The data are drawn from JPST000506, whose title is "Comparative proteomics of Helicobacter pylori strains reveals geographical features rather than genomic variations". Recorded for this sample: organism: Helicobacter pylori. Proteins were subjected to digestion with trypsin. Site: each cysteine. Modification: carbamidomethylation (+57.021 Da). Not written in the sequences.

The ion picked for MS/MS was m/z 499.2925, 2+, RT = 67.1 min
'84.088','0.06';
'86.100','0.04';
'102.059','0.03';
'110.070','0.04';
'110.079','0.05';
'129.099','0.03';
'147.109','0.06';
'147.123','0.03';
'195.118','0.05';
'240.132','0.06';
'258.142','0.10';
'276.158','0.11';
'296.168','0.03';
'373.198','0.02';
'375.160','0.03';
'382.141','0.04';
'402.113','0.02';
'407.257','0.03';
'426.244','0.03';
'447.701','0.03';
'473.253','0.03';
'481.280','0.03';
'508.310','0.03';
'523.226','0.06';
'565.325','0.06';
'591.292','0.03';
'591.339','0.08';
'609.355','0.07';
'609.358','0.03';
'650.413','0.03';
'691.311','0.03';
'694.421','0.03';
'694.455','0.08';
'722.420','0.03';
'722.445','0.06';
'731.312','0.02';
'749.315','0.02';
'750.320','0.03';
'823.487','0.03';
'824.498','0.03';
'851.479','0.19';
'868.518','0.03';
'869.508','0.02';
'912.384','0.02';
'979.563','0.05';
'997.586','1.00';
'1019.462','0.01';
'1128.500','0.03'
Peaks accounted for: 276.158 = y2 | 591.339 = y5 | 296.168 = y5 2+ | 407.257 = b3 | 508.310 = b4 | 609.355 = b5 | 722.420 = b6 | 851.479 = b7 | 426.244 = b7 2+ | 258.142 = y2-H2O | 473.253 = y4-NH3 | 823.487 = y7-H2O | 997.586 = p | 86.100 = immonium L/I | 110.070 = immonium H
ID: RLHTTIEK
Confidence in the match: 0.80